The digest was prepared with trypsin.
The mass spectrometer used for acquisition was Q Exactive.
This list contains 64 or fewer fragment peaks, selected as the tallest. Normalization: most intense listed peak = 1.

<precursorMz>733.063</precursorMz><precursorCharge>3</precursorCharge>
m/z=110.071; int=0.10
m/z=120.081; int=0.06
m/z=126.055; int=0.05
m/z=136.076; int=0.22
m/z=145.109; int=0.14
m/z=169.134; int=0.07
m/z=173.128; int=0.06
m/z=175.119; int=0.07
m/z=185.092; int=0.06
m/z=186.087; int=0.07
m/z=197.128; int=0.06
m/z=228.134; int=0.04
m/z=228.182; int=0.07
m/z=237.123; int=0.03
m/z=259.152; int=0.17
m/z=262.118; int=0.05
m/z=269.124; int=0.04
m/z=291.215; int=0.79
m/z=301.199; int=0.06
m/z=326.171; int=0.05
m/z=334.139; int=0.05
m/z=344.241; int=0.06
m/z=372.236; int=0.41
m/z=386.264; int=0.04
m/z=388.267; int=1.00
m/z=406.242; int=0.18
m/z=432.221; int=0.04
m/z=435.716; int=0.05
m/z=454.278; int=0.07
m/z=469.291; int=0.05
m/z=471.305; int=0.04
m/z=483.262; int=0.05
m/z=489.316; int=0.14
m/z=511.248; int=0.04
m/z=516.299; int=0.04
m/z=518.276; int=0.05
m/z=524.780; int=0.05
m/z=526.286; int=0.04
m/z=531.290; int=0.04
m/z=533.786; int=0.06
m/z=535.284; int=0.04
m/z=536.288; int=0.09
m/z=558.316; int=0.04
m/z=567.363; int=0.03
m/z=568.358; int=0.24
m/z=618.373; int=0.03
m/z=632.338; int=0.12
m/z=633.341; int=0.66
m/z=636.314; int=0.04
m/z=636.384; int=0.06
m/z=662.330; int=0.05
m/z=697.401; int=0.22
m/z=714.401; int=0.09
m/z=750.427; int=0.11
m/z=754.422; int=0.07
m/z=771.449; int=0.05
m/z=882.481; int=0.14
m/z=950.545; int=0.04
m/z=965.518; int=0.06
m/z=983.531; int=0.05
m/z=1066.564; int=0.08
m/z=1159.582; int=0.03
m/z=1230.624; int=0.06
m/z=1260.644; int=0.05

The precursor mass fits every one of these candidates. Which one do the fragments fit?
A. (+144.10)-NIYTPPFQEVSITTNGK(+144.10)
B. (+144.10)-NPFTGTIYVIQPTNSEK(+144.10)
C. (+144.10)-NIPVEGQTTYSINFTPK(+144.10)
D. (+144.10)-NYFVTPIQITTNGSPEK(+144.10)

The peptide is (+144.10)-NIPVEGQTTYSINFTPK(+144.10) (C).

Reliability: 99%
Marked peaks:
  388.267 y2
  291.215 y1
  372.236 b2
  568.358 b4
  136.076 immonium Y
  697.401 b5
  259.152 b1
  882.481 b7
  145.109 whole tag
  489.316 y3
  750.427 y5
  1066.564 b9-H2O
  754.422 b6
  169.134 int PV-CO
  186.087 int GQ
  1230.624 b10-NH3
  344.241 a2
  965.518 b8-H2O
  636.384 y4
  197.128 int PV
  120.081 immonium F
  262.118 int NF
  326.171 int PVE
  983.531 b8
  469.291 b3
  950.545 y7
  228.134 int IN
  511.248 int PVEGQ
  471.305 y3-H2O
  618.373 y4-H2O